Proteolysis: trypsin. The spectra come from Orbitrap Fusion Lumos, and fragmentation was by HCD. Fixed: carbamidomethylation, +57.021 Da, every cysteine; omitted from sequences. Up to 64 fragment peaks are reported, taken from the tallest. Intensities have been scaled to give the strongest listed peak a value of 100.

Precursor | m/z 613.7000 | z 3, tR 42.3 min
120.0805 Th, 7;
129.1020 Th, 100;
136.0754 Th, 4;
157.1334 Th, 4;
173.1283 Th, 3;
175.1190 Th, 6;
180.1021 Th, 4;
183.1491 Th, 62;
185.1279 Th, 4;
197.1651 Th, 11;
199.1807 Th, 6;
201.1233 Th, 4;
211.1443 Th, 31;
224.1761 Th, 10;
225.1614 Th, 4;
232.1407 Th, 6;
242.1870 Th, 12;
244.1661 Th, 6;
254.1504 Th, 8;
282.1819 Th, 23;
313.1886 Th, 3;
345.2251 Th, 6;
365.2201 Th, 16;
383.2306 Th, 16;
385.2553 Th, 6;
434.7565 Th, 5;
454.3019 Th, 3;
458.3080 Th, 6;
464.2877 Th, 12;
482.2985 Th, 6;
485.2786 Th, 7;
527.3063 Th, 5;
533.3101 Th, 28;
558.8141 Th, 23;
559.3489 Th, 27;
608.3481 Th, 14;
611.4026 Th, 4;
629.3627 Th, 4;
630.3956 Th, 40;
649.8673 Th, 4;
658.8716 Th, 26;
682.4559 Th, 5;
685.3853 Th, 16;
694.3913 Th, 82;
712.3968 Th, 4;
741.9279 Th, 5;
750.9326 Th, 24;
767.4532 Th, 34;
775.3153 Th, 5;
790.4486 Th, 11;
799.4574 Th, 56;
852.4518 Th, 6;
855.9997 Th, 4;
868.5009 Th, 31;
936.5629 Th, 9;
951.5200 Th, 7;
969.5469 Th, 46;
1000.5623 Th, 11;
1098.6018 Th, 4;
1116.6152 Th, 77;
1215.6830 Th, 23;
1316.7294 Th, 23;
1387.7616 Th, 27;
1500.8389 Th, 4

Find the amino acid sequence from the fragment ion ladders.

With a charge of 3+, the precursor at m/z 613.7000 amounts to 1838.078 Da as a neutral molecule.

y ions read from the C-terminal end; the starting point is water plus a proton (19.018):
y1 175.1190: +156.1012 = R
y2 232.1407: +57.0217 = G
y3 345.2251: +113.0844 = L/I
y4 458.3080: +113.0829 = L/I
y6 630.3956: +172.0876 = maybe A + T; order not shown
y7 767.4532: +137.0576 = H
y8 868.5009: +101.0477 = T
y9 969.5469: +101.0460 = T
y10 1116.6152: +147.0683 = F
y11 1215.6830: +99.0678 = V
y12 1316.7294: +101.0464 = T
y13 1387.7616: +71.0322 = A
y14 1500.8389: +113.0773 = L/I
Last y -> MH+ (whole peptide): 338.25 = a gap that this step does not resolve

Result: [gap 338.25]LATVFTTH[gap 172.0876]LLGR, incomplete where a mass is shown. L is written for L/I.

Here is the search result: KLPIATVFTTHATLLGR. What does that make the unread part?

338.25 Da is KLP, whose residues add up to 338.232.
172.0876 Da is AT, whose residues add up to 172.085.
Whole peptide: calculated 1838.078 Da, measured 1838.078.

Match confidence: 99%
Annotated peaks: 694.3913 is y13++ | 1116.6152 is y10 | 183.1491 is LP-CO internal | 799.4574 is y15++ | 969.5469 is y9 | 630.3956 is y6 | 767.4532 is y7 | 868.5009 is y8 | 211.1443 is LP internal | 533.3101 is y15+++ | 1387.7616 is y13 | 658.8716 is y12++ | 750.9326 is y14++ | 1215.6830 is y11 | 282.1819 is PIA internal | 558.8141 is y10++ | 1316.7294 is y12 | 685.3853 is y13-H2O++ | 383.2306 is PIAT internal | 608.3481 is y11++ | 242.1870 is b2 | 790.4486 is y15-H2O++ | 224.1761 is b2-H2O | 120.0805 is imm(F) | 485.2786 is y9++ | 482.2985 is PIATV internal | 232.1407 is y2 | 458.3080 is y4 | 175.1190 is y1 | 345.2251 is y3 | 741.9279 is y14-H2O++ | 434.7565 is y8++ | 855.9997 is y16++ | 201.1233 is TV internal | 629.3627 is PIATVF internal | 1500.8389 is y14 | 185.1279 is IA internal | 1098.6018 is y10-H2O | 157.1334 is IA-CO internal | 649.8673 is y12-H2O++ | 225.1614 is b2-NH3 | 173.1283 is TV-CO internal